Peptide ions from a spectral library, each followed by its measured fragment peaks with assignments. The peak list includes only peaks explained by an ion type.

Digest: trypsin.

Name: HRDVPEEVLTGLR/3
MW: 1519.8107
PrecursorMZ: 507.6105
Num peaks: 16
158.092 184 y1-NH3+
175.119 999 y1+
205.100 111 b3++
254.635 126 b4++
303.161 125 b5++
345.224 223 y3+
367.682 244 b6++
409.192 222 b3+
432.204 417 b7++
446.272 622 y4+
559.356 618 y5+
658.421 280 y6+
734.357 203 b6+
787.469 159 y7+
835.409 123 a7+
863.398 431 b7+
Probability: 99%

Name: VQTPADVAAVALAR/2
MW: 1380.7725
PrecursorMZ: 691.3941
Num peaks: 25
141.102 181 internal-PA-CO
158.092 78 y1-NH3+
169.097 176 internal-PA
171.113 367 internal-VA
175.119 482 y1+
181.097 106 internal-TP-H2O
199.108 142 internal-TP
200.139 93 a2+
211.108 263 b2-NH3+
212.103 84 internal-QT-H2O
228.134 844 b2+
230.113 110 internal-QT
284.123 280 internal-PAD
312.156 83 b3-NH3+
329.182 200 b3+
383.192 78 internal-PADV
430.277 129 y4+
527.310 88 y11++
600.385 156 y6+
671.424 404 y7+
770.489 330 y8+
885.516 280 y9+
956.554 194 y10+
1053.604 999 y11+
1154.653 392 y12+
Probability: 99%